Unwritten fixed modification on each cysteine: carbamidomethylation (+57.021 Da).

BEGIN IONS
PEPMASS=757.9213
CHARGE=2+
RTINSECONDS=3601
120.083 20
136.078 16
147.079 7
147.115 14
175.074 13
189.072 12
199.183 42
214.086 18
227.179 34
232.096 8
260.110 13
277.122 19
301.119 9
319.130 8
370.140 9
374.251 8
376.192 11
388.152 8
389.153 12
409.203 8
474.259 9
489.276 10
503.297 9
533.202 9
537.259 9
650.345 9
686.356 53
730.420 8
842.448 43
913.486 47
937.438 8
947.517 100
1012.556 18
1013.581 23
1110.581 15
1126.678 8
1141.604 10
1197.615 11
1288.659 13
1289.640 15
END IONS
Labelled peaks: 686.36 [y6] | 842.45 [y8] | 913.49 [y9] | 1012.56 [y10] | 1141.60 [y11] | 227.18 [b2] | 374.25 [b3] | 503.30 [b4] | 730.42 [b7] | 199.18 [a2] | 277.12 [FE internal] | 376.19 [FEV internal] | 489.28 [LFEV internal] | 120.08 [immonium F]
Shortlist:
* ILFEVAGVPEDVAR	good, 90%
Chemical formula: C69H111N17O21
Mass error: +9.2 ppm
Protein match: Large ribosomal subunit protein uL16 (rplP, A0A1D2KCY3)
Residues the ladder does not order: P9-R14

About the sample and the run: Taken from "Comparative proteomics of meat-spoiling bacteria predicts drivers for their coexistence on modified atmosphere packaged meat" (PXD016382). Conditions of this sample: material: bacterial cells; medium: meat simulation medium; time: exponential growth phase. The sample was digested using trypsin. Acquisition: HCD on Q Exactive HF-X.